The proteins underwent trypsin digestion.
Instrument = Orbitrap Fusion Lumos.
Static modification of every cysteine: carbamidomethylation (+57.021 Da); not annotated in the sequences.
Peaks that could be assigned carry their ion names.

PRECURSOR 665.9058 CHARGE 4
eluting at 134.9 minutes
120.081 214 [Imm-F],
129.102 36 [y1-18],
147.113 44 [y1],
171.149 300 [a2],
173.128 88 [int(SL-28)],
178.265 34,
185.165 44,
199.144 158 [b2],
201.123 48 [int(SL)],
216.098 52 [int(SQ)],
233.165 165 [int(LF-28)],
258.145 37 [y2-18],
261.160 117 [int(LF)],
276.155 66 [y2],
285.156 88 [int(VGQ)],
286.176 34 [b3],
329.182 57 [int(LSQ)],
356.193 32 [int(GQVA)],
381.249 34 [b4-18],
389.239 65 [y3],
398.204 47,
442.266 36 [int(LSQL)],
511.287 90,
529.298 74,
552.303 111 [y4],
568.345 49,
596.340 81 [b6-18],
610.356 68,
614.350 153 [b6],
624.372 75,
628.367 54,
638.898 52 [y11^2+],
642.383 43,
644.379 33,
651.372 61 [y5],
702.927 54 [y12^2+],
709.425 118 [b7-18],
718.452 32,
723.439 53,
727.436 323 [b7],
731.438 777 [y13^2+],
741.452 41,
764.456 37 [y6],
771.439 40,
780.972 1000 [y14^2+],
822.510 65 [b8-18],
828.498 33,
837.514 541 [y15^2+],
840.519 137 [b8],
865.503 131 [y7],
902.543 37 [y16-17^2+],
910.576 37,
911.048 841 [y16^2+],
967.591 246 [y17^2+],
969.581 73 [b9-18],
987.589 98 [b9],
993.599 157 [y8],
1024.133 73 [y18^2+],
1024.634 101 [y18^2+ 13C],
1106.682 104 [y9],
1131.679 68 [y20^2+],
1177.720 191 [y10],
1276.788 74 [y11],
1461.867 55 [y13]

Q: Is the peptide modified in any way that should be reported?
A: No, there is none to report.

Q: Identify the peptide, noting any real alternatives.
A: VVSLSQLLFIVGQVAIKTLVYLEK
ID confidence: 99%

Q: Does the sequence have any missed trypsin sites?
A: Missed after K17; count 1.

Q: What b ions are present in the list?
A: b2, b3, b6, b7, b8 and b9.

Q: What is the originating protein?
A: Condensin complex subunit 1 (YCS4, Q06156), residues 840 to 863.